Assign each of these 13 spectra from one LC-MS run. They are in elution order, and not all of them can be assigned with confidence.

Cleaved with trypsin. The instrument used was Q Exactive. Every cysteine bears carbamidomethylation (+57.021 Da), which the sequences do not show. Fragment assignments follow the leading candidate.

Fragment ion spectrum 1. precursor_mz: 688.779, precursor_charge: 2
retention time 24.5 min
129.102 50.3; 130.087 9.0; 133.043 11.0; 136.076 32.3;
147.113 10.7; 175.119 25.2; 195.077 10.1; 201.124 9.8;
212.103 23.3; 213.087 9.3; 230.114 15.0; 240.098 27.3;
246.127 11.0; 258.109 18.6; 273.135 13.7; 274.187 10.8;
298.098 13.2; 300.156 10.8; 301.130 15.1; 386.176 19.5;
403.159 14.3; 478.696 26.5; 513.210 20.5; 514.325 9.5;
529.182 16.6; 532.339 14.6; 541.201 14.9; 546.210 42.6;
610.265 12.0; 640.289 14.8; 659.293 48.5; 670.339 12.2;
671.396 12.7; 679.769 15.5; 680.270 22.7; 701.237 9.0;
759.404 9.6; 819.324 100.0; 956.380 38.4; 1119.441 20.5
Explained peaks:
  175.119 y1 +R
  386.176 y4 +GN[Ammonia-loss]G
  546.210 y5 +C
  659.293 y6 +I
  819.324 y7 +C
  956.380 y8 +H
  478.696 y8++
  1119.441 y9 +Y
  258.109 b2 +QE
  529.182 y5-NH3
  240.098 b2-H2O
  403.159 b3-H2O
  541.201 b4-NH3
  701.237 b5-NH3
  230.114 a2
  679.769 precursor-H2O++
  680.270 precursor-NH3++
  273.135 int. YH-CO
  298.098 int. HC
  301.130 int. YH
  133.043 immonium C(cam)
  136.076 immonium Y
Suggested sequence: QEYHCICGN[Ammonia-loss]GR
Assignment confidence: 70%
Neutral mass: 1375.543 Da

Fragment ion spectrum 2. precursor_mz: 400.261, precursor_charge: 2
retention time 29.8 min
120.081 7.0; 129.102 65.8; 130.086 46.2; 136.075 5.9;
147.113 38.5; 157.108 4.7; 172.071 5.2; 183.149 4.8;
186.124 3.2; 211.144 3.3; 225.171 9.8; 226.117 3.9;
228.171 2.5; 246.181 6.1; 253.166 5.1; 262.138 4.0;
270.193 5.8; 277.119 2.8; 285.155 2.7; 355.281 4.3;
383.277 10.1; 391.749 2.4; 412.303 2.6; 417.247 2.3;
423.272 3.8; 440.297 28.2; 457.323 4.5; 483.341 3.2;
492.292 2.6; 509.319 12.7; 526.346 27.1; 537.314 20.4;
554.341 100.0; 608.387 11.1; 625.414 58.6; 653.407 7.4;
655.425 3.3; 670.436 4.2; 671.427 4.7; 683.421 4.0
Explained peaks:
  147.113 y1 +K
  246.181 y2 +V
  417.247 y4 +GN
  270.193 b2 +RL
  383.277 b3 +L
  440.297 b4 +G
  554.341 b5 +N
  653.407 b6 +V
  129.102 y1-H2O
  130.086 y1-NH3
  228.171 y2-H2O
  253.166 b2-NH3
  423.272 b4-NH3
  537.314 b5-NH3
  355.281 a3
  412.303 a4
  526.346 a5
  625.414 a6
  391.749 precursor-NH3++
  172.071 int. GN
  285.155 int. LGN
Suggested sequence: RLLGNVK
Assignment confidence: 98%
Neutral mass: 798.507 Da

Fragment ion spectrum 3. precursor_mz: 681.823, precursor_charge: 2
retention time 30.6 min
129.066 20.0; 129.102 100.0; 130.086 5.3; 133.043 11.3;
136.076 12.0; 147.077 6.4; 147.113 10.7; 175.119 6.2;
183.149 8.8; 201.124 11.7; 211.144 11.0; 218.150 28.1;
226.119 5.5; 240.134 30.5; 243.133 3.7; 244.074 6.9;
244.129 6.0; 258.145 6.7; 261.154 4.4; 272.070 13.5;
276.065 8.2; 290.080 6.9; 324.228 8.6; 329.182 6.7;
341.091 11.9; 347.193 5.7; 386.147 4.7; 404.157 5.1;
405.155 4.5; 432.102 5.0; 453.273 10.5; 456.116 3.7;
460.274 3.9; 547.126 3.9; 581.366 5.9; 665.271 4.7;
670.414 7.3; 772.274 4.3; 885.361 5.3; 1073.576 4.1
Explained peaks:
  218.150 y2 +KA
  347.193 y3 +E
  460.274 y4 +L
  670.414 y6 +PI
  290.080 b2 +EC
  201.124 y2-NH3
  329.182 y3-H2O
  272.070 b2-H2O
  432.102 b3-H2O
  547.126 b4-H2O
  772.274 b6-H2O
  885.361 b7-H2O
  324.228 int. PIL
  404.157 int. CDK
  453.273 int. PILE
  581.366 int. PILEK
  133.043 immonium C(cam)
Suggested sequence: ECCDKPILEKA
Assignment confidence: 99%
Neutral mass: 1361.631 Da

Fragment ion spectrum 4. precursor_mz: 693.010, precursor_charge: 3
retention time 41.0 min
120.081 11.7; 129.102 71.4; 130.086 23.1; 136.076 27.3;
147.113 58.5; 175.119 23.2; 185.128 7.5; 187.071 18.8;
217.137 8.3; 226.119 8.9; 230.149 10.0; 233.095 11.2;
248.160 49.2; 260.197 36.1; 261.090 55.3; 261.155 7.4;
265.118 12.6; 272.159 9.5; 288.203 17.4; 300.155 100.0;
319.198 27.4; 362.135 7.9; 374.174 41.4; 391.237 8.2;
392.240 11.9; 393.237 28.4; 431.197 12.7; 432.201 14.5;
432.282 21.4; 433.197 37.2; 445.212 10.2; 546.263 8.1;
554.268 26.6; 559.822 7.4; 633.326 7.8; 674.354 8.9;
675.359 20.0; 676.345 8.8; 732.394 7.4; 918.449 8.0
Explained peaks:
  147.113 y1 +K
  261.155 y2 +N
  554.268 b5
  129.102 y1-H2O
  130.086 y1-NH3
  120.081 immonium F
  136.076 immonium Y
Suggested sequence: QRPGDPPFQVTYN[Deamidated]GKENK via the M+1 peak
Assignment confidence: 45%
Other possibilities: QRPGDPPFQVTYNGKEN[Deamidated]K via the M+1 peak (10%)
Neutral mass: 2076.008 Da (M+1 peak)

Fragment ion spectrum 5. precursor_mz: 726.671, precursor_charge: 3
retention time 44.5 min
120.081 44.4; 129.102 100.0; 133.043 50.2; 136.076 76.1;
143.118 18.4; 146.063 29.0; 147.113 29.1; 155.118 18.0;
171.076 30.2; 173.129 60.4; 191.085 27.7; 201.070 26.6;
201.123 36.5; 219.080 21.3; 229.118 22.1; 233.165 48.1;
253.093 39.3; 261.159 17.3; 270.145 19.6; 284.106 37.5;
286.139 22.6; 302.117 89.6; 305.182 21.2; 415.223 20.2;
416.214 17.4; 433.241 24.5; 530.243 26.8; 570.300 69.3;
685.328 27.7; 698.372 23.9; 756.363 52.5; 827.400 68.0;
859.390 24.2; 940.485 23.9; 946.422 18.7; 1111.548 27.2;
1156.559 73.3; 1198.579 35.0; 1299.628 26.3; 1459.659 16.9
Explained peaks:
  147.113 y1 +K
  305.182 y3 +GT
  433.241 y4 +Q
  570.300 y5 +H
  685.328 y6 +D
  756.363 y7 +A
  827.400 y8 +A
  940.485 y9 +L
  1111.548 y11 +GN
  1198.579 y12 +S
  1299.628 y13 +T
  1459.659 y14 +C
  219.080 b2 +MS
  129.102 y1-H2O
  416.214 y4-NH3
  201.070 b2-H2O
  302.117 b3-H2O
  191.085 a2
  173.129 int. TV-CO
  201.123 int. TV
  229.118 int. VE
  253.093 int. DH
  286.139 int. VEG
  133.043 immonium C(cam)
Suggested sequence: MSTVEGICTSGNLAADHQGTK via the M+1 peak
Assignment confidence: 99%
Neutral mass: 2176.991 Da (M+1 peak)

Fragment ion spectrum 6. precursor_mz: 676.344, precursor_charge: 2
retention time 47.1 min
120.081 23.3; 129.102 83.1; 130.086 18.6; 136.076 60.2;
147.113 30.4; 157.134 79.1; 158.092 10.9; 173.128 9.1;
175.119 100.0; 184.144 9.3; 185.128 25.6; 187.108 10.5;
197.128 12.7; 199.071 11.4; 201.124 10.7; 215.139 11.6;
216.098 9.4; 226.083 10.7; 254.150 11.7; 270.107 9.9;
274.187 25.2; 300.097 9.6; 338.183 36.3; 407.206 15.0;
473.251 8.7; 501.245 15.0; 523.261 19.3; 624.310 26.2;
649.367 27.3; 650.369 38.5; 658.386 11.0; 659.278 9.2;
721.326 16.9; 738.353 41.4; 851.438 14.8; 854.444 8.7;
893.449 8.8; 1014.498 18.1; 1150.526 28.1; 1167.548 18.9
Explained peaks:
  175.119 y1 +R
  523.261 y4 +GYQ
  624.310 y5 +T
  738.353 y6 +N
  851.438 y7 +L
  1014.498 y8 +Y
  1167.548 y9 +H[Oxidation]
  185.128 b2 +AI
  338.183 b3 +H[Oxidation]
  501.245 b4 +Y
  158.092 y1-NH3
  721.326 y6-NH3
  1150.526 y9-NH3
  157.134 a2
  473.251 a4
  216.098 int. NT
  136.076 immonium Y
Suggested sequence: AIH[Oxidation]YLNTGYQR
Assignment confidence: 90%
Neutral mass: 1350.673 Da

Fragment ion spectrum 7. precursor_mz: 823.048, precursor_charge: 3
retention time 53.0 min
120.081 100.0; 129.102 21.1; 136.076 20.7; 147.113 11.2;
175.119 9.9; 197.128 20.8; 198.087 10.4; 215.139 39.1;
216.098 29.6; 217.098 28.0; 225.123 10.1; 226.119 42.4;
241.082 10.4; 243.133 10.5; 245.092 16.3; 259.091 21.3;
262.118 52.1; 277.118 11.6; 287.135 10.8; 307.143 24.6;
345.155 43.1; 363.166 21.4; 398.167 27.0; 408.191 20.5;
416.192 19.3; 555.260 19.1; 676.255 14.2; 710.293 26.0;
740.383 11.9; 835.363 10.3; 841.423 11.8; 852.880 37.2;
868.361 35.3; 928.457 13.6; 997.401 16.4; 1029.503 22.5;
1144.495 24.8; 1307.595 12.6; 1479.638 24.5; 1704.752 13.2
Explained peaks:
  147.113 y1 +K
  307.143 y2 +C
  408.191 y3 +T
  555.260 y4 +F
  740.383 y6 +GK
  841.423 y7 +T
  928.457 y8 +S
  1029.503 y9 +T
  1307.595 y11 +YD
  1479.638 y13 +GD
  1704.752 y15 +PQ
  852.880 y15++
  262.118 b2 +FN
  363.166 b3 +T
  129.102 y1-H2O
  245.092 b2-NH3
  345.155 b3-H2O
  416.192 b4-H2O
  197.128 int. IT-H2O
  198.087 int. NT-H2O
  215.139 int. IT
  216.098 int. NT
  226.119 int. PQ
  287.135 int. NTA
  398.167 int. PQGD
  676.255 int. PQGDYD
  120.081 immonium F
  136.076 immonium Y
Suggested sequence: FNTAITNPQGDYDTSTGKFTCK via the M+1 peak
Assignment confidence: 99%
Neutral mass: 2466.122 Da (M+1 peak)

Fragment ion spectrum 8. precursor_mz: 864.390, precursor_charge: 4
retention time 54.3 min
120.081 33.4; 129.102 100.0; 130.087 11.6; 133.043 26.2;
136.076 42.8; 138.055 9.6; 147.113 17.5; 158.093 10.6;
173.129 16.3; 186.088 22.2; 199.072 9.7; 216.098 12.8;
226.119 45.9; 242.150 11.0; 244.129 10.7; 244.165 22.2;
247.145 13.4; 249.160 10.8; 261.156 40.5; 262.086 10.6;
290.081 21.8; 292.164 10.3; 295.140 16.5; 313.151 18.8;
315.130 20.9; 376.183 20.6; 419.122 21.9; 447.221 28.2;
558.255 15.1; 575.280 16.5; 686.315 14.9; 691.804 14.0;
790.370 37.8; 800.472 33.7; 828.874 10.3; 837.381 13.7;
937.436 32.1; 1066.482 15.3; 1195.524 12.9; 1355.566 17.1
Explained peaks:
  147.113 y1 +K
  261.156 y2 +N
  376.183 y3 +D
  447.221 y4 +A
  575.280 y5 +Q
  790.370 y7 +SQ
  937.436 y8 +F
  1066.482 y9 +E
  1195.524 y10 +E
  1355.566 y11 +C
  292.164 b2 +KY
  691.804 b11++
  837.381 b13++ +KY
  129.102 y1-H2O
  130.087 y1-NH3
  244.129 y2-NH3
  558.255 y5-NH3
  686.315 y6-NH3
  828.874 b13-NH3++
  216.098 int. QS
  226.119 int. PQ
  242.150 int. LQ
  262.086 int. CE-CO
  290.081 int. CE
  295.140 int. PQS-H2O
  313.151 int. PQS
  315.130 int. QAD
  419.122 int. CEE
  120.081 immonium F
  133.043 immonium C(cam)
  136.076 immonium Y
Suggested sequence: KYLQYGSMCHNKYPQSICEEFSQQADNK via the M+1 peak
Assignment confidence: 90%
Neutral mass: 3453.531 Da (M+1 peak)

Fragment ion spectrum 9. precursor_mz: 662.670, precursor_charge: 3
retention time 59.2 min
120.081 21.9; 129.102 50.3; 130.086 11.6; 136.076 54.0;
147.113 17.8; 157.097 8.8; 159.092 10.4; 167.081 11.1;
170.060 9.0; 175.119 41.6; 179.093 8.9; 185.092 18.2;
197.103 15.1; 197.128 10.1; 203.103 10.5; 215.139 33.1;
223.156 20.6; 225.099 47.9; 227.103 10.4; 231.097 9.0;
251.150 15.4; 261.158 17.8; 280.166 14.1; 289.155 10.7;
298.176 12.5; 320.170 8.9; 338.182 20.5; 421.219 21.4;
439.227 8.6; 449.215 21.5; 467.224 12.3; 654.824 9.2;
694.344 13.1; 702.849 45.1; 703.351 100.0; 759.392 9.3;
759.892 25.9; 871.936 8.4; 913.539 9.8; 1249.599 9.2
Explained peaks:
  175.119 y1 +R
  702.849 y11++
  759.392 y12++ +L
  467.224 b4
  694.344 y11-NH3++
  449.215 b4-H2O
  215.139 a2
  439.227 a4
  280.166 int. LPS-H2O
  298.176 int. LPS
  320.170 int. LSH-H2O
  338.182 int. LSH
  136.076 immonium Y
  703.351 y11++ 13C
  759.892 y12++ 13C
Suggested sequence: ELSHLPSLYEYSAYRR via the M+2 peak
Assignment confidence: 60%
Neutral mass: 1984.988 Da (M+2 peak)

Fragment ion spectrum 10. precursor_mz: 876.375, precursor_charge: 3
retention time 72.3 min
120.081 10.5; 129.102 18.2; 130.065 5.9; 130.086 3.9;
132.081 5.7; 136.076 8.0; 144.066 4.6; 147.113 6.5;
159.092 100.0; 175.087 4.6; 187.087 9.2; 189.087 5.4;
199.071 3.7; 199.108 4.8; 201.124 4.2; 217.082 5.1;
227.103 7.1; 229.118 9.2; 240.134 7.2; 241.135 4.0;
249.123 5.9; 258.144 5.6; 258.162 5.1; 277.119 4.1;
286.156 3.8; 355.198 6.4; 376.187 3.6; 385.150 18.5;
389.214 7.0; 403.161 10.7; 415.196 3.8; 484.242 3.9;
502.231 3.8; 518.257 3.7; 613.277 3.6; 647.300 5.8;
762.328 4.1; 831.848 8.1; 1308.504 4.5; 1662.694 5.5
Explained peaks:
  147.113 y1 +K
  389.214 y3 +NQ
  518.257 y4 +E
  647.300 y5 +E
  762.328 y6 +D
  1308.504 y10
  1662.694 y13 +PEK
  831.848 y13++
  217.082 b2 +DT
  403.161 b3 +W
  502.231 b4 +V
  129.102 y1-H2O
  130.086 y1-NH3
  258.144 y2-NH3
  199.071 b2-H2O
  385.150 b3-H2O
  189.087 a2
  199.108 int. PE-CO
  201.124 int. VE-CO
  227.103 int. PE
  229.118 int. VE
  249.123 int. EF-CO
  258.162 int. WV-CO
  277.119 int. EF
  286.156 int. WV
  355.198 int. PEK
  376.187 int. VEF
  415.196 int. WVE
  484.242 int. PEKE
  120.081 immonium F
  159.092 immonium W
Suggested sequence: DTWVEFWPEKEECQDEENQK via the M+1 peak
Assignment confidence: 99%
Neutral mass: 2626.103 Da (M+1 peak)

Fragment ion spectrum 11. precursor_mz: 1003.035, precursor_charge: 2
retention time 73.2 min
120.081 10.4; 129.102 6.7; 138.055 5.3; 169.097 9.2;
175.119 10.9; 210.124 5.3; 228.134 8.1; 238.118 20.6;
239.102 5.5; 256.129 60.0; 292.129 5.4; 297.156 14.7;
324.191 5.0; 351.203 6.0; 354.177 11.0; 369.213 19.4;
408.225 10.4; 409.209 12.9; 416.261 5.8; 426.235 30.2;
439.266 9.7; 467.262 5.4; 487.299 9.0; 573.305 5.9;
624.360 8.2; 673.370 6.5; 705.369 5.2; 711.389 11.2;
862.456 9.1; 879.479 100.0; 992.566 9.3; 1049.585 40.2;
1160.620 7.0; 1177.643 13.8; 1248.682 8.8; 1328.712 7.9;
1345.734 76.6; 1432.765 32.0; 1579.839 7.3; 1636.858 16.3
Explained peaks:
  175.119 y1 +R
  416.261 y3 +QL
  487.299 y4 +A
  624.360 y5 +H
  711.389 y6 +S
  879.479 y8 +PA
  992.566 y9 +L
  1049.585 y10 +G
  1177.643 y11 +Q
  1248.682 y12 +A
  1345.734 y13 +P
  673.370 y13++
  1432.765 y14 +S
  1579.839 y15 +F
  1636.858 y16 +G
  256.129 b2 +[Acetyl]-VN
  369.213 b3 +L
  426.235 b4 +G
  573.305 b5 +F
  862.456 y8-NH3
  1160.620 y11-NH3
  1328.712 y13-NH3
  238.118 b2-H2O
  239.102 b2-NH3
  351.203 b3-H2O
  408.225 b4-H2O
  409.209 b4-NH3
  228.134 a2
  169.097 int. PA
  292.129 int. GFS
  297.156 int. PAQ
  354.177 int. PAQG
  467.262 int. PAQGL
  120.081 immonium F
Suggested sequence: [Acetyl]-VNLGFSPAQGLPASHAQLR
Assignment confidence: 75%
Neutral mass: 2004.055 Da

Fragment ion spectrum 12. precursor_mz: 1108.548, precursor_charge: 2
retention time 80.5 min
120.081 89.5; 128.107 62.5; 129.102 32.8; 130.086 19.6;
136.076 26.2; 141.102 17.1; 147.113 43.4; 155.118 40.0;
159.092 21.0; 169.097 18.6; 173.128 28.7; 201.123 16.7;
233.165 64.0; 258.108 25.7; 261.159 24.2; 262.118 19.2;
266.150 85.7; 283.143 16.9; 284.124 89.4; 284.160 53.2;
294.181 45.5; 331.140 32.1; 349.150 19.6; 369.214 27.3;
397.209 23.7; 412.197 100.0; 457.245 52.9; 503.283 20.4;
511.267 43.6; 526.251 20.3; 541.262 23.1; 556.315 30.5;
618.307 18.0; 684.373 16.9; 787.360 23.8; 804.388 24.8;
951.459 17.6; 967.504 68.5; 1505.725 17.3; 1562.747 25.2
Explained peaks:
  147.113 y1 +K
  294.181 y2 +F
  457.245 y3 +Y
  556.315 y4 +V
  684.373 y5 +Q
  967.504 y7 +PW
  261.159 b2 +IF
  129.102 y1-H2O
  130.086 y1-NH3
  233.165 a2
  262.118 int. FGG
  284.124 int. PAD
  349.150 int. FGGS
  397.209 int. PADI
  412.197 int. PWQ
  511.267 int. PWQV
  526.251 int. PADIE
  120.081 immonium F
  136.076 immonium Y
  159.092 immonium W
Suggested sequence: IFGGSPADIENFPWQVYFK via the M+1 peak
Assignment confidence: 90%
Neutral mass: 2215.081 Da (M+1 peak)

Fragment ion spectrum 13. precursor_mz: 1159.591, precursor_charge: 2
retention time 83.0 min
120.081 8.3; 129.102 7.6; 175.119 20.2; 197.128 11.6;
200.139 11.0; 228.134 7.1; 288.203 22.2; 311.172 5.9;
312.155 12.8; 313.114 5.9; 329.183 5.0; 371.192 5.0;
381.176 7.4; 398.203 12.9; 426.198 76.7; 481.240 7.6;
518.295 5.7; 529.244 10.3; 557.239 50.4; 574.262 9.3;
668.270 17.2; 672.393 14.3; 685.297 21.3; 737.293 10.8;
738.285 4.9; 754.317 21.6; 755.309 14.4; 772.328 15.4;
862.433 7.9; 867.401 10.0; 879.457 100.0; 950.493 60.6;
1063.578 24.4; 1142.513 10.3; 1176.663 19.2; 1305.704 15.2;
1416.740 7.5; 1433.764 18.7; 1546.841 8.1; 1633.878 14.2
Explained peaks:
  175.119 y1 +R
  288.203 y2 +L
  518.295 y4 +TE
  879.457 y7 +PYT
  950.493 y8 +A
  1063.578 y9 +L
  1176.663 y10 +L
  1305.704 y11 +E
  1433.764 y12 +Q
  1546.841 y13 +L
  1633.878 y14 +S
  197.128 b2 +[Delta:H(2)C(2)]-IG
  312.155 b3 +D
  426.198 b4 +N
  557.239 b5 +M
  685.297 b6 +Q
  772.328 b7 +S
  1142.513 b10 +LQE
  862.433 y7-NH3
  1416.740 y12-NH3
  668.270 b6-NH3
  754.317 b7-H2O
  755.309 b7-NH3
  867.401 b8-H2O
  398.203 a4
  529.244 a5
  311.172 int. QSL-H2O
  329.183 int. QSL
  371.192 int. LQE
Suggested sequence: [Delta:H(2)C(2)]-IGDNMQSLQELLAPYTTELR
Assignment confidence: 90%
Neutral mass: 2317.167 Da